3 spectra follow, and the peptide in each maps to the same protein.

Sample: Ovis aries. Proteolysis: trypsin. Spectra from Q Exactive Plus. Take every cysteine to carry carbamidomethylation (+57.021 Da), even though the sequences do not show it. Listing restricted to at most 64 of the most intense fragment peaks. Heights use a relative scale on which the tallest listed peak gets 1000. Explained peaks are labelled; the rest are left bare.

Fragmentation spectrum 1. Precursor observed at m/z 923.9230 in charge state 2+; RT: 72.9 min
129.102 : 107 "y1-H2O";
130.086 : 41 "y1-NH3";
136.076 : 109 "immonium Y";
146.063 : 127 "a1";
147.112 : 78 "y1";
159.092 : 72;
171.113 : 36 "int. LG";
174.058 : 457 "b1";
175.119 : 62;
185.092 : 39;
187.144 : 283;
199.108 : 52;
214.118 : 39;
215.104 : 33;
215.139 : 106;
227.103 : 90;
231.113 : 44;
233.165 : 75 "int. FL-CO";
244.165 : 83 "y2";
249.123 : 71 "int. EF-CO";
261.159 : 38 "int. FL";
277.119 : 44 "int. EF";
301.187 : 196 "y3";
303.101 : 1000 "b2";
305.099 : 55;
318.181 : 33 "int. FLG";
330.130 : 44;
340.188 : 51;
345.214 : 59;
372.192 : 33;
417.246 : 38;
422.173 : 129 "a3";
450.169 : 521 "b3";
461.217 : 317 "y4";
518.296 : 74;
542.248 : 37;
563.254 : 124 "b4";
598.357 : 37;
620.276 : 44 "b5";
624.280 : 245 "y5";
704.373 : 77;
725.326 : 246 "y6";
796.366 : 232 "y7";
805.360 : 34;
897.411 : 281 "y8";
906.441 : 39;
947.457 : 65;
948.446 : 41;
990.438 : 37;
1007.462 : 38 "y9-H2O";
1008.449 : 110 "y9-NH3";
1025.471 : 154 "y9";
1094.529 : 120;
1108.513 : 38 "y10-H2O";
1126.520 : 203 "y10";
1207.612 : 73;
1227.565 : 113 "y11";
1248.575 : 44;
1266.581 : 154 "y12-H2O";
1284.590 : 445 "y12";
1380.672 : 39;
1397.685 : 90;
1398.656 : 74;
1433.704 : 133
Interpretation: [+42.0106]-MEFLGTTQTATYCGPK
Reliability: firm
Alternative assignments: -

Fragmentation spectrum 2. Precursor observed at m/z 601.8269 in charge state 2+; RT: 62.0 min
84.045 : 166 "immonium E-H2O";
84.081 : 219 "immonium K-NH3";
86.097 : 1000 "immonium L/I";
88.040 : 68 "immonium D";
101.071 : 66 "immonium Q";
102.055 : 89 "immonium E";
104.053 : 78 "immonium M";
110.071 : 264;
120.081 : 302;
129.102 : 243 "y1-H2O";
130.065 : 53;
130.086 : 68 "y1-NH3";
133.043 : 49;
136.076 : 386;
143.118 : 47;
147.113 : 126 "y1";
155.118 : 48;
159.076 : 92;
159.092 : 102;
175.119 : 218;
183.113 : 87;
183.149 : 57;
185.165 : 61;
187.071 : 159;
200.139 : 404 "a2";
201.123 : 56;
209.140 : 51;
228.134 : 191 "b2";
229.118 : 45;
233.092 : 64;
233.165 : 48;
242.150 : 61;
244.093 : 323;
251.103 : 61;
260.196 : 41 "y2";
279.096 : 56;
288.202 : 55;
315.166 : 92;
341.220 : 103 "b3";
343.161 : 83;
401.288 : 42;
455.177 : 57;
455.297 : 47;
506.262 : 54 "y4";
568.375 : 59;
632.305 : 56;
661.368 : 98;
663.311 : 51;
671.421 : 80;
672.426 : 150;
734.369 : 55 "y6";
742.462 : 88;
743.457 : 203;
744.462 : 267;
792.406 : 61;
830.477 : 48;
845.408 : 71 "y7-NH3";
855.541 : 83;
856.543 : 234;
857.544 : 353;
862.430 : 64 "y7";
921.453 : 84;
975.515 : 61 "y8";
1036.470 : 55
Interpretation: NLIQEVDMIK
Reliability: firm
Alternative assignments: -

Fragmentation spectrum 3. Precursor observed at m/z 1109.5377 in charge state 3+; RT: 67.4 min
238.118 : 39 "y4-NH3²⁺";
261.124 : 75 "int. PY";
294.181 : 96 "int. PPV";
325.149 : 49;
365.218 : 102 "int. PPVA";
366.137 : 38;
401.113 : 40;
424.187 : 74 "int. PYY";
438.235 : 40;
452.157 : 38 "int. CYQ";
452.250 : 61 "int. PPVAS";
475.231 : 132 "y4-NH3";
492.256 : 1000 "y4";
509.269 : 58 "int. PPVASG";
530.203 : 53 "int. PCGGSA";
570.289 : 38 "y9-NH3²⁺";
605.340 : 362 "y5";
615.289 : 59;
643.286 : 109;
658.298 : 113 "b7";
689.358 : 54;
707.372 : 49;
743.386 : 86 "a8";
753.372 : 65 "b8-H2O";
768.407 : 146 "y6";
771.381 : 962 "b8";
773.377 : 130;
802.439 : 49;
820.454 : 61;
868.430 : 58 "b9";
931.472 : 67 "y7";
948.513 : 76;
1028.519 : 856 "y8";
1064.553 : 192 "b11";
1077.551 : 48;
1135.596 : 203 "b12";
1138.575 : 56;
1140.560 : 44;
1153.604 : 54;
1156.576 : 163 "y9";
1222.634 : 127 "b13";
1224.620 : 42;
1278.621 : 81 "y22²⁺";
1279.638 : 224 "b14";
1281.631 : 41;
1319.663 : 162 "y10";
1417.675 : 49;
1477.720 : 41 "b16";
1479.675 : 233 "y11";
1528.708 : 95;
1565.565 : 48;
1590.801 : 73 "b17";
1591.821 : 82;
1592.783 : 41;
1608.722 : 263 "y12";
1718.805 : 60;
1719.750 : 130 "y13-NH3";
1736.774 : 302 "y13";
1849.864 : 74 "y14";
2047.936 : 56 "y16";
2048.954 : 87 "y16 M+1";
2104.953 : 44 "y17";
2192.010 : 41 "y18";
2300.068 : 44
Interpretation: KPCGGSALPPVASGPTIQECYQPYYLPGYR
Reliability: firm
Alternative assignments: -

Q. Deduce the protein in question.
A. Tektin 5 (TEKT5, A0AC11BWC1).

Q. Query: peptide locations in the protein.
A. MEFLGTTQTATYCGPK (1-16), KPCGGSALPPVASGPTIQECYQPYYLPGYR (17-46), NLIQEVDMIK (217-226).

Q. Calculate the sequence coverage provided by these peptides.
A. 56 of its 489 residues (11%).